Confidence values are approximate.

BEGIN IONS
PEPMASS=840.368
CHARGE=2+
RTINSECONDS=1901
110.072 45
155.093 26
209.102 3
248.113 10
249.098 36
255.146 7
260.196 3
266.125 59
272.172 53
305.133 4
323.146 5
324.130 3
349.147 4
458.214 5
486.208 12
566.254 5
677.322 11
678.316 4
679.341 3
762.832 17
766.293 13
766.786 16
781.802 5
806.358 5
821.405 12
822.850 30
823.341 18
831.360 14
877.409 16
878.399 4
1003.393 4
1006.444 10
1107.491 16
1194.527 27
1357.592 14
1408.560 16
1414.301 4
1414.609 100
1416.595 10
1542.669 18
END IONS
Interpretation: HQGYSTEAEFEEPR (confidence 99%)
Modified residues: none
Elemental formula: C72H102N20O27
Calculated mass: 1678.7223 Da
Bond coverage: 10 of 13
From protein: Alpha-2-macroglobulin receptor-associated protein (LRPAP1, P30533)
Location: 243-256
Protein's organism: Homo sapiens
Stretches of unproven order: F10-E12, P13-R14
Ions assigned: immonium H = 110.072, b2-H2O = 248.113, b2-NH3 = 249.098, y2-NH3 = 255.146, b2 = 266.125, y2 = 272.172, b3-H2O = 305.133, b3 = 323.146, a4 = 458.214, b4 = 486.208, y5 = 677.322, y13-H2O++ = 762.832, y6 = 806.358, p-H2O++ = 831.360, y7 = 877.409, y8 = 1006.444, y9 = 1107.491, y10 = 1194.527, y11 = 1357.592, b12 = 1408.560, y12 = 1414.609, y13 = 1542.669

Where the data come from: The sample analysed here came from Homo sapiens. MS/MS fragmentation: HCD.